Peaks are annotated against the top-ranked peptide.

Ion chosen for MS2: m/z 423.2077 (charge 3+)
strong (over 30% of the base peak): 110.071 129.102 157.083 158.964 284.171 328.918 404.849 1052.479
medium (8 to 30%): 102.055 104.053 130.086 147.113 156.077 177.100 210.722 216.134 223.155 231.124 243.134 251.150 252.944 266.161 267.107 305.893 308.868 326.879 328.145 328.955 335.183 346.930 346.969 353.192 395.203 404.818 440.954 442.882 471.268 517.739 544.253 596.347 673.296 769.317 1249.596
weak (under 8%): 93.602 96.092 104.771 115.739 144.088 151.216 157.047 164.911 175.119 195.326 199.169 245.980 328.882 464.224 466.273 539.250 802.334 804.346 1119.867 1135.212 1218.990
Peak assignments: immonium E 102.055, immonium M 104.053, immonium H 110.071, y1-H2O 129.102, y1-NH3 130.086, y1 147.113, b3^2 177.100, b2 216.134, y2-H2O 266.161, y2 284.171, y5-H2O^2 328.145, b3-H2O 335.183, b3 353.192, y3-H2O 395.203, b4 466.273, y8-H2O^2 517.739, y4 544.253, y5 673.296, y6 802.334, y8 1052.479
Interpretation: SKHLEEMEHK, 99%
PTMs: none
Formula: C53H86N16O18S
Calculated mass: 1266.6027 Da
Mass error: -1.1 ppm
Matched intensity: 46%
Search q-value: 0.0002
Source protein: NADH-quinone oxidoreductase subunit L (nuoL, A0A060HJE3)
Protein positions: 488-497
Species: Nitrososphaera viennensis
Precursor neutral mass: 1266.601 Da

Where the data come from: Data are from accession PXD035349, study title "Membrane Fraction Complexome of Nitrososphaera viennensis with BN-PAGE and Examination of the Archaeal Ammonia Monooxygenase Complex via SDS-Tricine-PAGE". The sample originates from Nitrososphaera viennensis EN76. Experimental condition: strain: EN76; material: membrane fraction; medium: freshwater medium with ammonium chloride and pyruvate; setting: continuous bioreactor culture; extract: n-dodecyl-beta-D-maltoside solubilised membrane proteins, gel bands. Digestion: trypsin. The measurements were made on Q Exactive HF. The software merged each recognised isotope cluster into one peak at charge 1.